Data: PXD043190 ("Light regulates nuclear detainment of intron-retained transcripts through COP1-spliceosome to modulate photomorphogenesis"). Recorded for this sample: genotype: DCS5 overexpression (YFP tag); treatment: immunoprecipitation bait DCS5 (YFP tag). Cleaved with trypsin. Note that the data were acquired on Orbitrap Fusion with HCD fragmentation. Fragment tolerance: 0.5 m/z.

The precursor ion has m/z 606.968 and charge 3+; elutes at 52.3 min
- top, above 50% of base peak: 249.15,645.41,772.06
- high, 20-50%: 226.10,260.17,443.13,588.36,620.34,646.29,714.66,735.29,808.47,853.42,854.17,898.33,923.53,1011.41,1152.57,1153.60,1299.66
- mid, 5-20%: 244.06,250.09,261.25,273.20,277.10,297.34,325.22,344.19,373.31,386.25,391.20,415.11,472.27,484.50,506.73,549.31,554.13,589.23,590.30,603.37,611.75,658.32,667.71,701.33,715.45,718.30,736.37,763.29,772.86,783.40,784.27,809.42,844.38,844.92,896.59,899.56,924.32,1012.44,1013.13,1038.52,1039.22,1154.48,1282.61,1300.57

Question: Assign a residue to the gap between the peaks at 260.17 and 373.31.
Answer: Difference 113.14, in line with leucine or isoleucine (L/I) (residue mass 113.08).

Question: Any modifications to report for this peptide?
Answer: No, there is none to report.

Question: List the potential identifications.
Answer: {"LYDKFNDDYGSQILK": "99%"}

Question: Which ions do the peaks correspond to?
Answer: y2 (260.17) | y3 (373.31) | y5 (588.36) | y6 (645.41) | y7 (808.47) | y8 (923.53) | y9 (1038.52) | y10 (1152.57) | y11 (1299.66) | y12++ (714.66) | y13++ (772.06) | y14++ (853.42) | b2 (277.10) | b6++ (391.20) | b8 (1011.41) | y11-NH3 (1282.61) | y14-H2O++ (844.38) | a2 (249.15) | y5 13C (589.23) | y6 13C (646.29) | y7 13C (809.42) | b8 13C (1012.44) | y10 13C (1153.60)

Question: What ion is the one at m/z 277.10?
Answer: The ion b2 gives the peak at m/z 277.10; it corresponds to the first 2 residues (LY), charge 1+.

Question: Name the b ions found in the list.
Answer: b2, b6 and b8.